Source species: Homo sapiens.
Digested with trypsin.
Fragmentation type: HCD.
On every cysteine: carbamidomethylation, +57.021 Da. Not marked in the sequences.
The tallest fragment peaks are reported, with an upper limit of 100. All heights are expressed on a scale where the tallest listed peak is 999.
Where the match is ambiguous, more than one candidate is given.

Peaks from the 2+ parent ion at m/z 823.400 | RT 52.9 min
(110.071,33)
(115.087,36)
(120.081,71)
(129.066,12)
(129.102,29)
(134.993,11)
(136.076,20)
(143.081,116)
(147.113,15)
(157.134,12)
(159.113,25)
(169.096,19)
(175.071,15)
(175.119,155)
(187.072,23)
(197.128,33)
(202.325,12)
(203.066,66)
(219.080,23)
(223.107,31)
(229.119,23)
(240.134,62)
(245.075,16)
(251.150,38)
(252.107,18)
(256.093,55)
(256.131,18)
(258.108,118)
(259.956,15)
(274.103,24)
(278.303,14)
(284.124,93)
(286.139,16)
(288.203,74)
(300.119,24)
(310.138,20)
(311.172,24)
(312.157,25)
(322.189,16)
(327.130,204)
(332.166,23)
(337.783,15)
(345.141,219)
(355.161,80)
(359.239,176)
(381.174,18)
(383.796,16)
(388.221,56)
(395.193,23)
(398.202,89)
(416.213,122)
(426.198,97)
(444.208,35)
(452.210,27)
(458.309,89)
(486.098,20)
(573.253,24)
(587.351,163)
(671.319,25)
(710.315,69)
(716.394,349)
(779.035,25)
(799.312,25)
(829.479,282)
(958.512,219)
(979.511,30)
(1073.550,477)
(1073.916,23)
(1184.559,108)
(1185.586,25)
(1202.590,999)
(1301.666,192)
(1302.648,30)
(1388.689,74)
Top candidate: AADSVEDEIEEVALR - near certain, 99%
PTMs: none | Elemental formula: C68H112N18O29 | Theoretical neutral mass: 1644.7843 Da | Explained intensity: 76% | Source protein: Lebercilin (LCA5, Q86VQ0) | Organism: Homo sapiens | Order taken from the database: none
Identified fragments:
115.09 a2
143.08 b2
175.07 int DS-CO
175.12 y1
187.07 int AD
203.07 int DS
229.12 int VE
245.08 int ED
256.09 int ADS-H2O
258.11 b3
274.10 int ADS
288.20 y2
327.13 b4-H2O
345.14 b4
359.24 y3
416.21 a5
426.20 b5-H2O
444.21 b5
458.31 y4
573.25 b6
587.35 y5
716.39 y6
799.31 b8-H2O
829.48 y7
958.51 y8
1073.55 y9
1202.59 y10
1301.67 y11
1388.69 y12